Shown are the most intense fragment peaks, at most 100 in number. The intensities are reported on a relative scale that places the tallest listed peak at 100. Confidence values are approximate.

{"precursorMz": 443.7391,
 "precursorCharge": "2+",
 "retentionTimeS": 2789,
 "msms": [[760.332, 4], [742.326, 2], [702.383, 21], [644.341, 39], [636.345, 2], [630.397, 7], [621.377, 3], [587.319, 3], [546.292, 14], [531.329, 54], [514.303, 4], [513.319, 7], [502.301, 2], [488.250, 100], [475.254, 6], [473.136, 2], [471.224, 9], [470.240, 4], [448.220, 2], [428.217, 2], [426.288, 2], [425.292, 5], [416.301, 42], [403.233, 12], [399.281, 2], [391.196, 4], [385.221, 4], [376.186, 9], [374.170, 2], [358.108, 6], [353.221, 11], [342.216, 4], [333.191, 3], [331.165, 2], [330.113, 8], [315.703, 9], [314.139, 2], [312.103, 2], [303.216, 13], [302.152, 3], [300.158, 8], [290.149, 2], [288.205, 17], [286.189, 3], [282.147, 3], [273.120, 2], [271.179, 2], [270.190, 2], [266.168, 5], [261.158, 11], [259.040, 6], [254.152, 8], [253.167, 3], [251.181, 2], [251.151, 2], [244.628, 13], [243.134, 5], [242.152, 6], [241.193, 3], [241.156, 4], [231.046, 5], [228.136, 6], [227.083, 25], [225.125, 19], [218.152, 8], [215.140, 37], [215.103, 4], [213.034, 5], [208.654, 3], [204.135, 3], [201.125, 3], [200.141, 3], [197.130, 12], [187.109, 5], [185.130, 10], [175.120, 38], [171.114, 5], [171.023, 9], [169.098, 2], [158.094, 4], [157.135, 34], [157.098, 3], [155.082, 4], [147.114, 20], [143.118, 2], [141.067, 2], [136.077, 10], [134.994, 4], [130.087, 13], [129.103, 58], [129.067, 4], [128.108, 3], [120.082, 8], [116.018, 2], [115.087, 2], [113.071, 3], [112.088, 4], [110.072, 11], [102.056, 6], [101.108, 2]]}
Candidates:
- ELGVPTDR, probability 99%
Modifications: none
Matched intensity: 33%
Backbone bonds with an ion: 6 of 7
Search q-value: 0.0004
Protein match: L-dopachrome isomerase (692890, Q2F5Y8)
Protein positions: 87-94
Taxon: Bombyx mori
Assignments:
- 175.120: y1
- 290.149: y2
- 391.196: y3
- 488.250: y4
- 244.628: y4 2+
- 587.319: y5
- 644.341: y6
- 243.134: b2
- 300.158: b3
- 158.094: y1-NH3
- 273.120: y2-NH3
- 374.170: y3-NH3
- 470.240: y4-H2O
- 471.224: y4-NH3
- 225.125: b2-H2O
- 282.147: b3-H2O
- 102.056: a1
- 215.140: a2
- 254.152: GVP internal
- 314.139: PTD internal
- 112.088: imm R-NH3

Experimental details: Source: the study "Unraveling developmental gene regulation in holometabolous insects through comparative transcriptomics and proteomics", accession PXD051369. The sample under study is from Bombyx mori. Conditions of this sample: material: whole animal; time: egg, freshly laid (white); stage: egg. Cleaved with trypsin. Spectra from Orbitrap Exploris 480, fragmentation method HCD.